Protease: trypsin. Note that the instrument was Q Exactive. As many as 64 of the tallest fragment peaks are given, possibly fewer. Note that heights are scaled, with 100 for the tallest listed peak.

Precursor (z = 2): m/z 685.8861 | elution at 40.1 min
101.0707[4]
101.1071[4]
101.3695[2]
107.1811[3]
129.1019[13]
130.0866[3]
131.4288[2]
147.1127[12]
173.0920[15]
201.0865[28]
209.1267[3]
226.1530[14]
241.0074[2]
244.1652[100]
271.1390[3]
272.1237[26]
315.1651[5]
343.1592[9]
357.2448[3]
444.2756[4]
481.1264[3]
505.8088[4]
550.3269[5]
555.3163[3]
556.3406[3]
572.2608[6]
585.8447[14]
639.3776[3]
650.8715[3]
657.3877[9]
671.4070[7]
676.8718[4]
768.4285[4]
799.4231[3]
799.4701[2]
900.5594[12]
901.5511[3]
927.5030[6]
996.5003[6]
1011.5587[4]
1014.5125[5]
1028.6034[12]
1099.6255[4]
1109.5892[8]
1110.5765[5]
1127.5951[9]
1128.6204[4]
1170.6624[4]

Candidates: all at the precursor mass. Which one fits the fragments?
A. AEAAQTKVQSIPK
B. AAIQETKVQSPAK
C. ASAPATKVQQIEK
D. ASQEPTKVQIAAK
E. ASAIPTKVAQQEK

The peptide is AEAAQTKVQSIPK (A).

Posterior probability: 0.99
Fragment matches: 147.11 = y1; 244.17 = y2; 357.24 = y3; 444.28 = y4; 671.41 = y6; 900.56 = y8; 1028.60 = y9; 1099.63 = y10; 550.33 = y10^2; 1170.66 = y11; 585.84 = y11^2; 201.09 = b2; 272.12 = b3; 343.16 = b4; 572.26 = b6; 799.42 = b8; 927.50 = b9; 1014.51 = b10; 1127.60 = b11; 129.10 = y1-H2O; 130.09 = y1-NH3; 226.15 = y2-H2O; 555.32 = y5-NH3; 1011.56 = y9-NH3; 505.81 = y9-H2O^2; 996.50 = b10-H2O; 1109.59 = b11-H2O; 1110.58 = b11-NH3; 173.09 = a2; 315.17 = a4; 676.87 = prec-H2O^2; 271.14 = internal AAQ; 101.07 = imm(Q); 101.11 = imm(K)